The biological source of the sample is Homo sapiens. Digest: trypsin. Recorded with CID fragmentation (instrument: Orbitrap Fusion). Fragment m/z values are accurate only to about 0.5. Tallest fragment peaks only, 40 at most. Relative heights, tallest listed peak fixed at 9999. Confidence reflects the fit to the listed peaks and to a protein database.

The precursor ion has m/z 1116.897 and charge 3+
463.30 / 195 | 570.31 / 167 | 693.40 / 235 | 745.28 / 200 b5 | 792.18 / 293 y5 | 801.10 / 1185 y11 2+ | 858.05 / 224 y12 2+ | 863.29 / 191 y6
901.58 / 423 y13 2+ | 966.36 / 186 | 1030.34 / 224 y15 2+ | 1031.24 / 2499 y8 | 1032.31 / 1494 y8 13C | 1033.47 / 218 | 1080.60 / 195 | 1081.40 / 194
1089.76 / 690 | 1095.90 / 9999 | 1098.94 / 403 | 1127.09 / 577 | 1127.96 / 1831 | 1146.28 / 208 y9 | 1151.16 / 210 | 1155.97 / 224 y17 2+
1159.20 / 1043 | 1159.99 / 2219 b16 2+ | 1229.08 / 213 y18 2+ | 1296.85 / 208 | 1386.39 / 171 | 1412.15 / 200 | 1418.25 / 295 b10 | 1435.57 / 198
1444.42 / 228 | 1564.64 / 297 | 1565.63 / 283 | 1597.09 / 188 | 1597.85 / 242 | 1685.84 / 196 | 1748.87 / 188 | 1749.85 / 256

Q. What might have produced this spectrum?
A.
#1 [TMT6plex]-GEVTEM[Oxidation]FSYEESNPK[TMT6plex]DPAAVTESK[TMT6plex]: 0.99

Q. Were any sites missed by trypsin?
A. 1 in total, after K15.

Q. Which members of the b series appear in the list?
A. b5, b10 and b16.

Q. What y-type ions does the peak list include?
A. y5, y6, y8, y9, y11, y12, y13, y15, y17 and y18.